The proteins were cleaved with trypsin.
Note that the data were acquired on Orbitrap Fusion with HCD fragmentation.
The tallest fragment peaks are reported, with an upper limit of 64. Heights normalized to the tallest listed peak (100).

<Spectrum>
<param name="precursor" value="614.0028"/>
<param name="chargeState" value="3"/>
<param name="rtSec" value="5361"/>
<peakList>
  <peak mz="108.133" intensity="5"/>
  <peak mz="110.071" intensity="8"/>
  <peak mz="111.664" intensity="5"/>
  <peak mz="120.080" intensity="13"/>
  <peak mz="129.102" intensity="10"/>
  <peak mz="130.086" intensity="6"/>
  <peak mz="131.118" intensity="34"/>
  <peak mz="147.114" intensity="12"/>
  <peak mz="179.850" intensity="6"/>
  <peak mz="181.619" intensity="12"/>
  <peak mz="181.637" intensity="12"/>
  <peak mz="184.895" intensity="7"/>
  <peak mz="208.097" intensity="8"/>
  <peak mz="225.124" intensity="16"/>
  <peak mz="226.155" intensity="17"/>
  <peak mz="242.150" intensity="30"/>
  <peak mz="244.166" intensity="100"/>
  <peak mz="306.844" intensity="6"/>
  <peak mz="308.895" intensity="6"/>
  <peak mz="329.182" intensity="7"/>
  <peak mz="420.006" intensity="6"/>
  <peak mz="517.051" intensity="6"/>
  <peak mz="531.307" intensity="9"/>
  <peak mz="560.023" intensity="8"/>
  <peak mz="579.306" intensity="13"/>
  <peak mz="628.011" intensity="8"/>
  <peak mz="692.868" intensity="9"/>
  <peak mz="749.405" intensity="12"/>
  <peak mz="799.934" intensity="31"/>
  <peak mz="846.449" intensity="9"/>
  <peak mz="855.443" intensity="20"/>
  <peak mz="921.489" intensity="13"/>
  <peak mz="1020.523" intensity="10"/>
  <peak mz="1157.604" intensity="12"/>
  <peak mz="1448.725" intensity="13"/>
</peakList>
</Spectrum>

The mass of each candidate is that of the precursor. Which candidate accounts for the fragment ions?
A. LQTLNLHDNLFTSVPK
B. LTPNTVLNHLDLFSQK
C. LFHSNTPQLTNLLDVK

Selected: A, LQTLNLHDNLFTSVPK.

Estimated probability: 0.99
Identified fragments:
ion	m/z
imm(H)	110.071
imm(F)	120.080
y1-H2O	129.102
y1-NH3	130.086
y1	147.114
b2-NH3	225.124
y2-H2O	226.155
b2	242.150
y2	244.166
internal TLN	329.182
y5	531.307
y10(2+)	579.306
y12(2+)	692.868
y13(2+)	749.405
y14(2+)	799.934
y15-NH3(2+)	855.443
y9	1020.523
y10	1157.604